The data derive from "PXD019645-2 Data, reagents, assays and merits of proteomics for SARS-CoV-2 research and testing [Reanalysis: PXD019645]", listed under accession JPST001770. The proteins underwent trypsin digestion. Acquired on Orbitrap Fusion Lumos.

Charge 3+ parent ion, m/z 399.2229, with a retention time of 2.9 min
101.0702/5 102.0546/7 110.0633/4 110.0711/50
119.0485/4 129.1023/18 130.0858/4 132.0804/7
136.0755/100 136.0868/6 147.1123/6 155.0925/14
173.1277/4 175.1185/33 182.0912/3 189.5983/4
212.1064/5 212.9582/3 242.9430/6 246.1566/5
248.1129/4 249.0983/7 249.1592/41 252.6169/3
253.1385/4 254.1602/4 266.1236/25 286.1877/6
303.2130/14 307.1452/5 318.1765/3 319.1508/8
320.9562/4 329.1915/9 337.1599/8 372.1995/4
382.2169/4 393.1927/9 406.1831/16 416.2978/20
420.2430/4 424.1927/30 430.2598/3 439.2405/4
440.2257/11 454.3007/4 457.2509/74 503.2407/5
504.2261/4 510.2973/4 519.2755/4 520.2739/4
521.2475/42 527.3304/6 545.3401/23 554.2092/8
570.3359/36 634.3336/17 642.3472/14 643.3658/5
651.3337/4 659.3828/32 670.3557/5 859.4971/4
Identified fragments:
175.1185	y1 +R
303.2130	y2 +K
416.2978	y3 +L
545.3401	y4 +E
659.3828	y5 +N
859.4971	y7 +SI
266.1236	b2 +HQ
337.1599	b3 +A
424.1927	b4 +S
286.1877	y2-NH3
527.3304	y4-H2O
642.3472	y5-NH3
248.1129	b2-H2O
249.0983	b2-NH3
319.1508	b3-H2O
406.1831	b4-H2O
101.0702	imm(Q)
102.0546	imm(E)
110.0711	imm(H)
Leading candidate: HQASINELKR - 0.99
Molecular formula: C50H86N18O16
Neutral mass: 1194.647 Da
Stretches of unproven order: H1-Q2